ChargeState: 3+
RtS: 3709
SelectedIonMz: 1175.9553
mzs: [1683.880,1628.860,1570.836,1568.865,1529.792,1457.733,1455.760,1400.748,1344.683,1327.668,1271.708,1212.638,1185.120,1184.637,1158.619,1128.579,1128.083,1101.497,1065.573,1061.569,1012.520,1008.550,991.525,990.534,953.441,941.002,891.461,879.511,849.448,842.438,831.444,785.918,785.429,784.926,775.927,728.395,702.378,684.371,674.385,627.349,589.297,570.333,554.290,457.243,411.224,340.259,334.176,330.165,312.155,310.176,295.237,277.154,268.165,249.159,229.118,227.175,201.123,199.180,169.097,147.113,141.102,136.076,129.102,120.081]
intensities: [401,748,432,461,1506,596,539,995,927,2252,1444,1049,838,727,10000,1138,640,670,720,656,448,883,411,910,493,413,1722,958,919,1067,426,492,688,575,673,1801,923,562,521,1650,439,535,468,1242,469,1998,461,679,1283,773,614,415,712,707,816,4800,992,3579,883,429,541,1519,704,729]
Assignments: y10 (1158.619); b2 (227.175); a2 (199.180); b11 (1327.668); b3 (340.259); y6 (728.395); y7 (891.461); y5 (627.349); immonium Y (136.076); y13 (1529.792); y11 (1271.708); internal DLT-H2O (312.155); y3 (457.243); b19++ isotope (1128.579); b14++ (842.438); b10 (1212.638); y12 (1400.748); internal TV (201.123); b7 (879.511); y8 (990.534); internal PA (169.097); b8 (1008.550); internal ID (229.118); y2 (310.176); y14 (1628.860); immonium F (120.081); b20++ (1184.637); b9 (1065.573); internal PAV (268.165); y1-H2O (129.102); b13++ isotope (785.429); internal DLT (330.165); b13-H2O++ (775.927); y9 (1061.569); b19++ (1128.083); b13++ (784.926); internal PA-CO (141.102); b12 (1455.760); y4 (570.333); internal ELPA (411.224); internal LYG (334.176); b13 (1568.865); internal PAVYTG (589.297); y1 (147.113); y4-NH3++ (277.154); b16-NH3++ (941.002); b8-NH3 (991.525); b14 (1683.880)
First choice: LLLYGYREGFDKIDLTVEELPAVYTGLFYK, probability 99%
Modifications: none | Formula: C169H253N35O47 | From protein: Nucleoside diphosphate-linked moiety X motif 6 (NUDT6, P53370) | Location: 270-299 | Protein's organism: Homo sapiens | Neutral mass: 3524.844 Da | Order taken from the database: Y4-R7, L15-T16

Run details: Species sampled: Homo sapiens. Enzymatic digestion was performed using trypsin. Fragmentation technique: HCD.